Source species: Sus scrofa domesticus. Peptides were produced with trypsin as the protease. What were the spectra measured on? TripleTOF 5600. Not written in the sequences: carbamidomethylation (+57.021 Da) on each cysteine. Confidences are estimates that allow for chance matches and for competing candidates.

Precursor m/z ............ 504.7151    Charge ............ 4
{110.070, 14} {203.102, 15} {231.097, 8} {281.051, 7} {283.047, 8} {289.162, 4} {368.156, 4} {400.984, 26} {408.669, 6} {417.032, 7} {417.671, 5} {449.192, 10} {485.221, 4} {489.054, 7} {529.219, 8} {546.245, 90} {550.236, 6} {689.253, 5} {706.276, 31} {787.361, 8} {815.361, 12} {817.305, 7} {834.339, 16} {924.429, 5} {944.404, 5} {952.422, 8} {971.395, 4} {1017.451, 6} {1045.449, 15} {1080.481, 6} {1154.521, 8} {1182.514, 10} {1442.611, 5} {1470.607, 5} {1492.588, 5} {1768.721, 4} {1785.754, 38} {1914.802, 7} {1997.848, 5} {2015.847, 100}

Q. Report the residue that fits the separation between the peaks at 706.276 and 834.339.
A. The two peaks differ by 128.063; this matches glutamine (Q), residue mass 128.059.

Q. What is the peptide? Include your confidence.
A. {"TEHRPCTYHQCPCNR": 0.99}

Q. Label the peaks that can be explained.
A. [(289.162, "y_2 +NR"), (449.192, "y_3 +C"), (546.245, "y_4 +P"), (706.276, "y_5 +C"), (834.339, "y_6 +Q"), (417.671, "y_6 2+"), (971.395, "y_7 +H"), (1492.588, "y_11"), (550.236, "y_12 3+ +R"), (1785.754, "y_13 +H"), (1914.802, "y_14 +E"), (231.097, "b_2 +TE"), (368.156, "b_3 +H"), (1045.449, "b_8"), (1182.514, "b_9 +H"), (1470.607, "b_11 +QC"), (529.219, "y_4-NH3"), (689.253, "y_5-NH3"), (817.305, "y_6-NH3"), (1768.721, "y_13-NH3"), (203.102, "a_2"), (1017.451, "a_8"), (1154.521, "a_9"), (1442.611, "a_11"), (2015.847, "precursor"), (110.070, "immonium H")]

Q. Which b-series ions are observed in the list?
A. b2, b3, b8, b9 and b11.

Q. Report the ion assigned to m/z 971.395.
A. The peak at m/z 971.395 is the ion y_7, which here means the last 7 residues (HQCPCNR), charge 1+.

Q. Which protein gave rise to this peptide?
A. Protein MENT (C4H1orf56, A0A8D0XNL4), residues 242 to 256; it is shared, with other genes numbering 1.

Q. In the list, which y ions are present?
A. y2, y3, y4, y5, y6, y7, y11, y12, y13 and y14.